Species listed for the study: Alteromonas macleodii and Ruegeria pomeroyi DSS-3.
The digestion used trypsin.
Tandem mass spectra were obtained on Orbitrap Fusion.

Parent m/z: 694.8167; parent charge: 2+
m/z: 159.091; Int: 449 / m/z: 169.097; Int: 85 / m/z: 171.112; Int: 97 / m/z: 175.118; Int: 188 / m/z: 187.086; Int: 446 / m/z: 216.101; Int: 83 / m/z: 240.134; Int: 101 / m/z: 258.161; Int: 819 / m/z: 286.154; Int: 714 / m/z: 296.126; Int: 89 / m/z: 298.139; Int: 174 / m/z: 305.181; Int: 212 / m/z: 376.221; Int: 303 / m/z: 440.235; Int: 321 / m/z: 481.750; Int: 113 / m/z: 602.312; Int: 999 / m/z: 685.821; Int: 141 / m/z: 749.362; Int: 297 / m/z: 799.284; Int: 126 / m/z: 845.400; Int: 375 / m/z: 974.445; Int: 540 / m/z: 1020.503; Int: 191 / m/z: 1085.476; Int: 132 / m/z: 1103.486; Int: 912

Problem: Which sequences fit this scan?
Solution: VWEEENPEATGK, very high, 99%

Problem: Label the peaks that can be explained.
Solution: 159.091: imm. W; 258.161: a_2; 286.154: b_2; 298.139: internal PEA; 305.181: y_3; 376.221: y_4; 602.312: y_6; 685.821: prec-H2O++; 845.400: y_8; 974.445: y_9; 1085.476: y_10-H2O; 1103.486: y_10

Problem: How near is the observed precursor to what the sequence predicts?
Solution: We calculate m/z 694.8201, so the error is -4.8 ppm.

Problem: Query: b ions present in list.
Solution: b2.

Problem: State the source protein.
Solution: Lipoprotein (SPO2936, Q5LPB3, Ruegeria pomeroyi), residues 140 to 151.